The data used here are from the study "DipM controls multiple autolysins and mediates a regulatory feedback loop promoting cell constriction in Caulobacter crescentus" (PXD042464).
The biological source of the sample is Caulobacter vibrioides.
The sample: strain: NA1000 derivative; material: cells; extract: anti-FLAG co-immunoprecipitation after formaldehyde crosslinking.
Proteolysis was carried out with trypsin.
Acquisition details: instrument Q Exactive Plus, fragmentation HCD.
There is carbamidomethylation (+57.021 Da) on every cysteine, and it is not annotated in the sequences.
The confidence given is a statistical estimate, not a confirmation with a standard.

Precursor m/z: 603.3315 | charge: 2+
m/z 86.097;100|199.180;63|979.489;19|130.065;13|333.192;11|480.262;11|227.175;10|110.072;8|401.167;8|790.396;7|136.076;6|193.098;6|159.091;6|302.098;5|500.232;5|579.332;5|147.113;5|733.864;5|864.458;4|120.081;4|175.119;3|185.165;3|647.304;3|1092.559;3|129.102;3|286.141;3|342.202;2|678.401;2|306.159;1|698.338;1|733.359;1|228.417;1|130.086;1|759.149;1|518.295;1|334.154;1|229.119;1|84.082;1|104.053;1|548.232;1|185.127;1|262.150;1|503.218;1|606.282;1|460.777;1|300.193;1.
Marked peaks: 84.08 (imm. K-NH3), 86.10 (imm. L/I), 120.08 (imm. F), 129.10 (y1-H2O), 130.09 (y1-NH3), 147.11 (y1), 159.09 (imm. W), 199.18 (a2), 227.18 (b2), 229.12 (int ID), 286.14 (int IDG), 302.10 (int DGE), 306.16 (int FW-CO), 333.19 (y2), 334.15 (int FW), 342.20 (b3), 401.17 (int DGEV), 480.26 (y3), 579.33 (y4), 678.40 (y5), 864.46 (y7), 979.49 (y8), 1092.56 (y9)
Interpretation: LIDGEVVFWK
Chance of being right: 0.99
Chemical formula: C59H88N12O15 | Calculated monoisotopic mass: 1204.6492 Da | Error: -0.6 ppm | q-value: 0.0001